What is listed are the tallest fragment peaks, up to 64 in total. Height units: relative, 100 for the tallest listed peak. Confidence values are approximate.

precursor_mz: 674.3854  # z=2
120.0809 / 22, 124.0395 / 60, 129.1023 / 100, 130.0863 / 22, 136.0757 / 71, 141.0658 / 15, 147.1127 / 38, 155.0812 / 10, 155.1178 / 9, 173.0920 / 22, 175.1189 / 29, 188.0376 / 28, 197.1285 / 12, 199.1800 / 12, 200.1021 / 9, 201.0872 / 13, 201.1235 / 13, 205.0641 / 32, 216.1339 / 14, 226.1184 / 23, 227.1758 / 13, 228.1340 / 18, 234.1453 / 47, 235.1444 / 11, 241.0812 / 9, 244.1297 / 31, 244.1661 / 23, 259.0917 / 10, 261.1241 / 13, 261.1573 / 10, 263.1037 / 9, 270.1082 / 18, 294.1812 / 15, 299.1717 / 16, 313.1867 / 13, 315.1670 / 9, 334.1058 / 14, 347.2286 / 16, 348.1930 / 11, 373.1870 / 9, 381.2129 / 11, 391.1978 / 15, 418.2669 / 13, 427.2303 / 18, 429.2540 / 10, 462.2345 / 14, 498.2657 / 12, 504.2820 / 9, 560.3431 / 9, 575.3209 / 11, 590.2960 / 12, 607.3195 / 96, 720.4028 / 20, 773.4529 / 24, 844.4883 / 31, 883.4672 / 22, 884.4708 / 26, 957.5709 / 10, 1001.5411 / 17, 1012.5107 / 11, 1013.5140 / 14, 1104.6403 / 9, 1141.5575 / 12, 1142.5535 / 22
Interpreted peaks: imm(F) = 120.0809, y1-H2O = 129.1023, y1-NH3 = 130.0863, y1 = 147.1127, a2 = 216.1339, b2-H2O = 226.1184, internal GVA = 228.1340, y2 = 234.1453, b2 = 244.1297, internal LAGG = 299.1717, internal VAAA = 313.1867, y3 = 347.2286, b3-H2O = 373.1870, b3 = 391.1978, y4 = 418.2669, b4 = 504.2820, y6 = 560.3431, b5 = 575.3209, y9 = 773.4529, y10 = 844.4883, y11 = 957.5709, b11 = 1001.5411, y12 = 1104.6403
Interpretation: KDFLAGGVAAAISK
P(correct): 99%
Could also be: n/a
Mods: none
Monoisotopic mass: 1346.7558 Da
Precursor error: +0.3 ppm
Intensity explained: 39%
Bond coverage: 9 of 13
Organism: Mus musculus
Precursor neutral mass: 1346.756 Da
Termini: one end was not made by the enzyme
Order not fixed by the main ion series: K1-D2, G6-V8

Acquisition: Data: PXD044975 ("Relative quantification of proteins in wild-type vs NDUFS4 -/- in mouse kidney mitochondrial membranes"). Species: Mus musculus. The protease used was trypsin. Spectra were acquired by HCD fragmentation; the instrument was Q Exactive HF.